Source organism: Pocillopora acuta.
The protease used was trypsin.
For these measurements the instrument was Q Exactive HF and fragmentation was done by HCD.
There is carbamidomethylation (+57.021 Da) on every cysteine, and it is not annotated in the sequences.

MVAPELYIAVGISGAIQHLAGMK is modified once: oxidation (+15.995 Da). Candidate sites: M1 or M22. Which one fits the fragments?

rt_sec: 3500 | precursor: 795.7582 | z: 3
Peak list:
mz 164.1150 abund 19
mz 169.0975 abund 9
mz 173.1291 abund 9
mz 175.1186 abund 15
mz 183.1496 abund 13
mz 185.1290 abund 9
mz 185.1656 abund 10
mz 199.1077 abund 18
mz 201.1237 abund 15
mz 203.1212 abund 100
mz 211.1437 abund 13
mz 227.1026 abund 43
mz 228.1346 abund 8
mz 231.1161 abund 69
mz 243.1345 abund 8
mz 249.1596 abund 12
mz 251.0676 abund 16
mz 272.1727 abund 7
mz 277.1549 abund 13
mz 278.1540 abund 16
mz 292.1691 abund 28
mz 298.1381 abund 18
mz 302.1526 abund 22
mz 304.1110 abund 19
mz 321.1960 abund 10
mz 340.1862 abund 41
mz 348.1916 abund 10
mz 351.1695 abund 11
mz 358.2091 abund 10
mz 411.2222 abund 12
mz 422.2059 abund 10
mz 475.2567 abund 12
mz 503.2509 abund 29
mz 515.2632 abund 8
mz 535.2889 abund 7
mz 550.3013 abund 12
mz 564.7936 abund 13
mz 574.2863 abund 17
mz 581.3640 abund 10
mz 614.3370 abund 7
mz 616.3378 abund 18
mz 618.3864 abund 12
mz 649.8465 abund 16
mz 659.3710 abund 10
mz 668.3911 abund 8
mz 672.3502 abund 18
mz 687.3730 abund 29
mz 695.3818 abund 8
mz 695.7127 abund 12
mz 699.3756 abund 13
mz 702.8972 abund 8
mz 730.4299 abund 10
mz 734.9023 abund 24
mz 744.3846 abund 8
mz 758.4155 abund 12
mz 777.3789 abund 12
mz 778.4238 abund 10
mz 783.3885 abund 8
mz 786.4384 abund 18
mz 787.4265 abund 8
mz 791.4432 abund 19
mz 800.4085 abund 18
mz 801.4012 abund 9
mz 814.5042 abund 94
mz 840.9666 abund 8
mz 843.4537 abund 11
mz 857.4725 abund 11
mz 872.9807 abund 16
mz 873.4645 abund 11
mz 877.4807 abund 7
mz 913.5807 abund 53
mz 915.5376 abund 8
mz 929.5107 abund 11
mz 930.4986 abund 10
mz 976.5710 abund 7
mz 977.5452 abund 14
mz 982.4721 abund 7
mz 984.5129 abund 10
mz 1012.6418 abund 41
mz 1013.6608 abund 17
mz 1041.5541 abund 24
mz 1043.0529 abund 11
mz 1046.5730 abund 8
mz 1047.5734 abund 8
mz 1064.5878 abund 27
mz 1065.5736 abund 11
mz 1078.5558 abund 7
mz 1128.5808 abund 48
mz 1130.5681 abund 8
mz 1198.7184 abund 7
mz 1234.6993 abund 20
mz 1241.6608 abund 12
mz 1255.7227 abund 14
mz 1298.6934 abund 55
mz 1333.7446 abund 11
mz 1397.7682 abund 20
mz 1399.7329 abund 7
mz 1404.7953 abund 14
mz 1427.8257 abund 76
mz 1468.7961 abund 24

The assignment to M22 agrees with b2+ at 231.1161, y11+ at 1128.5808 and y13+ at 1298.6934, while the assignment to M1 does not. The modification is placed on M22, which gives MVAPELYIAVGISGAIQHLAGM(ox)K.

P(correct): 99%
Assignments:
y3+: 351.1695
y4+: 422.2059
y5+: 535.2889
y6+: 672.3502
y7+: 800.4085
y10+: 1041.5541
y11+: 1128.5808
y11++: 564.7936
y12+: 1241.6608
y13+: 1298.6934
y13++: 649.8465
y14+: 1397.7682
y14++: 699.3756
y15+: 1468.7961
y15++: 734.9023
y16++: 791.4432
y17++: 872.9807
y18++: 929.5107
y20+++: 695.3818
b2+: 231.1161
b3+: 302.1526
b21++: 1046.5730
y4-CH4SO+: 358.2091
y7-NH3+: 783.3885
y11-CH4SO+: 1064.5878
y15-CH4SO+: 1404.7953
y15-CH4SO++: 702.8972
a2+: 203.1212
internal AVG: 228.1346
internal APE: 298.1381
internal PEL: 340.1862
internal YIA: 348.1916
internal APEL: 411.2222
internal PELY: 503.2509
internal PELYI: 616.3378
internal PELYIA: 687.3730
y20+++ iso1: 695.7127